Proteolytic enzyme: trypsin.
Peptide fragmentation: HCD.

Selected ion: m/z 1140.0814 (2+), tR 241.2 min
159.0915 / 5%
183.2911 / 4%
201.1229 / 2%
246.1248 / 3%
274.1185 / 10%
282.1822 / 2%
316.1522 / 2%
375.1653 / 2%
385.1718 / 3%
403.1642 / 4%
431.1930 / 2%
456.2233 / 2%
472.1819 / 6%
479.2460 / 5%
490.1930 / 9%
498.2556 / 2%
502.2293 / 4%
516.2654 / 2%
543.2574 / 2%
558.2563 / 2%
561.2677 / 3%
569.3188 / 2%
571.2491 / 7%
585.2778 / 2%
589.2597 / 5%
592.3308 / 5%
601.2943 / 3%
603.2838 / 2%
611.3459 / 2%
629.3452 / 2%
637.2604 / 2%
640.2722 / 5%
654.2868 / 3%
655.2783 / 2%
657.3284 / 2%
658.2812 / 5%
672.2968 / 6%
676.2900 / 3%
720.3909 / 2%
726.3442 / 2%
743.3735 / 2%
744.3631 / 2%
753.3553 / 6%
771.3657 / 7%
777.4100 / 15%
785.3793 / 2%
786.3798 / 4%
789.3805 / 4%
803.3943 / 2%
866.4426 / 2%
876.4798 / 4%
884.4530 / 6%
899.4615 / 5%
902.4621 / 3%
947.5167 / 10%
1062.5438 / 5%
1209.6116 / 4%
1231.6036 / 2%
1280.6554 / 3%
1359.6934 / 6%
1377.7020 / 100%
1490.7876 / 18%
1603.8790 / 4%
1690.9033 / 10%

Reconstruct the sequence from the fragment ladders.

Precursor neutral mass is 2278.148 Da (m/z 1140.0814, charge state 2+).

From a start of water plus a proton (19.018), the y ions read from the C-terminal end:
y ion 479.2460: +460.2282 = a gap (residues unknown)
y ion 592.3308: +113.0848 = L/I
y ion 720.3909: +128.0601 = Q
y ion 777.4100: +57.0191 = G
y ion 876.4798: +99.0698 = V
y ion 947.5167: +71.0369 = A
y ion 1062.5438: +115.0271 = D
y ion 1209.6116: +147.0678 = F
y ion 1280.6554: +71.0438 = A
y ion 1377.7020: +97.0466 = P
y ion 1490.7876: +113.0856 = L/I
y ion 1603.8790: +113.0914 = L/I
y ion 1690.9033: +87.0243 = S
What remains between the final y ion and the whole peptide (MH+)? 588.25 = a gap (residues unknown)

From the N-terminus, the b series, with one proton (1.007) as its origin:
b2 274.1185: +273.1112 = a gap, perhaps C(+57.02) + L/I, or S + W
b3 375.1653: +101.0468 = T
b4 490.1930: +115.0277 = D
b5 589.2597: +99.0667 = V
b6 676.2900: +87.0303 = S
b7 789.3805: +113.0905 = L/I
b8 902.4621: +113.0816 = L/I

Together the steps give [gap 273.1112]TDVSLLPAFDAVGQL[gap 460.2282], with each open stretch written as its mass. Mass does not tell L from I, so L stands for either.

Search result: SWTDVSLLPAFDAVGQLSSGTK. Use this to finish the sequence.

273.1112: SW, 273.111 by calculation
460.2282: SSGTK, 460.228 by calculation
Whole peptide: calculated 2278.148 Da, measured 2278.148.

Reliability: 99%
Assigned peaks:
1377.7020,y14
1490.7876,y15
777.4100,y8
274.1185,b2
1690.9033,y17
947.5167,y10
490.1930,b4
771.3657,b7-H2O
571.2491,b5-H2O
884.4530,b8-H2O
472.1819,b4-H2O
1359.6934,y14-H2O
1062.5438,y11
592.3308,y6
589.2597,b5
159.0915,imm. W
658.2812,b6-H2O
479.2460,y5
1209.6116,y12
876.4798,y9
1603.8790,y16
789.3805,b7
403.1642,int WTD
502.2293,int WTDV
246.1248,a2
902.4621,b8
561.2677,a5
676.2900,b6
601.2943,int PAFDAV
1280.6554,y13
720.3909,y7
431.1930,int PAFD
375.1653,b3
201.1229,int SL
282.1822,int LPA
316.1522,int TDV